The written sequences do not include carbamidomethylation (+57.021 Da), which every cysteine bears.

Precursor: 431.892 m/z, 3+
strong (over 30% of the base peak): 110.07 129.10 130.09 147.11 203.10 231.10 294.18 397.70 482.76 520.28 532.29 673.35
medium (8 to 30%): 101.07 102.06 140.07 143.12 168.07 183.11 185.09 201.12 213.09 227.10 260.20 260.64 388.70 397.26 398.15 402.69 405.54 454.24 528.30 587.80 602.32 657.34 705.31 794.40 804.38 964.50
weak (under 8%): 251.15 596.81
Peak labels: imm(E) at 102.06, imm(H) at 110.07, y1-H2O at 129.10, y1-NH3 at 130.09, y1 at 147.11, a2 at 203.10, b2-H2O at 213.09, b2 at 231.10, internal-LH at 251.15, y2 at 260.20, y6-H2O++ at 388.70, y3 at 397.26, y6++ at 397.70, internal-HEM at 398.15, y7++ at 454.24, y8++ at 482.76, y4 at 528.30, y9++ at 532.29, y10-H2O++ at 587.80, y10++ at 596.81, y5 at 657.34, y6 at 794.40, y8 at 964.50
Assignment: TEVGLHEMHIK
Posterior probability: 0.99
Intensity explained: 66%; Backbone bonds with an ion: 10 of 10; Protein: Filamin-B (FLNB, O75369); Position in protein: 1791-1801; Observed mass: 1292.654 Da; Order not shown by the fragments: none

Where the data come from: The sample under study is from Homo sapiens. Recorded for this sample: run type: fraction series; strain: Hep3B; material: cells; health: hepatocellular carcinoma; method: Q Exactive, data-dependent LC-MS/MS; fraction: fraction 24. Fragmentation: HCD.